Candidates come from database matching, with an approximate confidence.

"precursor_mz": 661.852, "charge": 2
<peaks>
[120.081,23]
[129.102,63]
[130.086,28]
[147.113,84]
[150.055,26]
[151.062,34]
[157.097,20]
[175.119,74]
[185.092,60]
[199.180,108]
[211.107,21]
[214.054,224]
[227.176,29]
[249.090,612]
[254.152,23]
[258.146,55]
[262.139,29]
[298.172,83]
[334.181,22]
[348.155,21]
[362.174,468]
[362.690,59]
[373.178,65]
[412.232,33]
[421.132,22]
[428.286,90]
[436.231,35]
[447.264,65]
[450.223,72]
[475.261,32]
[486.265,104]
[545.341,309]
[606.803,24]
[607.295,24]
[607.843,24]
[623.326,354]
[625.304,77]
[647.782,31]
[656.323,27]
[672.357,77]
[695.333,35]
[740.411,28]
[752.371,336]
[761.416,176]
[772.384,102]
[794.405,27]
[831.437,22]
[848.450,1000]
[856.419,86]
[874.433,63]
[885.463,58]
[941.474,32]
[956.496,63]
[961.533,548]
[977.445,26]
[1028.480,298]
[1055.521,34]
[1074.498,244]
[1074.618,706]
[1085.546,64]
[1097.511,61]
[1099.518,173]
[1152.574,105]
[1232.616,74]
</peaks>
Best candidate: TM[+15.9949]LISTN[+0.9840]GSIIR
Chance of being right: 0.98
Not ruled out: nothing close
Explained intensity: 53% | Taxon: Trichoplusia ni | Precursor neutral mass: 1321.689 Da
Assigned peaks:
<peaks>
[120.081,23] [unknown]
[129.102,63] [unknown]
[130.086,28] [unknown]
[147.113,84] [unknown]
[150.055,26] [unknown]
[151.062,34] [unknown]
[157.097,20] [unknown]
[175.119,74] [y1]
[185.092,60] [b2-CH4SO]
[199.180,108] [int LI-CO]
[211.107,21] [unknown]
[214.054,224] [unknown]
[227.176,29] [int LI]
[249.090,612] [b2]
[254.152,23] [unknown]
[258.146,55] [int GSI]
[262.139,29] [unknown]
[298.172,83] [unknown]
[334.181,22] [a3]
[348.155,21] [unknown]
[362.174,468] [b3]
[362.690,59] [unknown]
[373.178,65] [unknown]
[412.232,33] [unknown]
[421.132,22] [unknown]
[428.286,90] [unknown]
[436.231,35] [unknown]
[447.264,65] [a4]
[450.223,72] [unknown]
[475.261,32] [b4]
[486.265,104] [unknown]
[545.341,309] [y5]
[606.803,24] [unknown]
[607.295,24] [unknown]
[607.843,24] [unknown]
[623.326,354] [unknown]
[625.304,77] [unknown]
[647.782,31] [unknown]
[656.323,27] [unknown]
[672.357,77] [unknown]
[695.333,35] [unknown]
[740.411,28] [unknown]
[752.371,336] [unknown]
[761.416,176] [y7]
[772.384,102] [unknown]
[794.405,27] [unknown]
[831.437,22] [unknown]
[848.450,1000] [y8]
[856.419,86] [unknown]
[874.433,63] [unknown]
[885.463,58] [unknown]
[941.474,32] [unknown]
[956.496,63] [unknown]
[961.533,548] [y9]
[977.445,26] [unknown]
[1028.480,298] [unknown]
[1055.521,34] [unknown]
[1074.498,244] [unknown]
[1074.618,706] [y10]
[1085.546,64] [unknown]
[1097.511,61] [unknown]
[1099.518,173] [unknown]
[1152.574,105] [unknown]
[1232.616,74] [unknown]
</peaks>

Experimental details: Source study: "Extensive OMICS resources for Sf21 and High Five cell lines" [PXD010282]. Species listed for the study: Spodoptera frugiperda and Trichoplusia ni. The protease here was trypsin. Charge deconvolution was applied to those fragments whose charge was readable.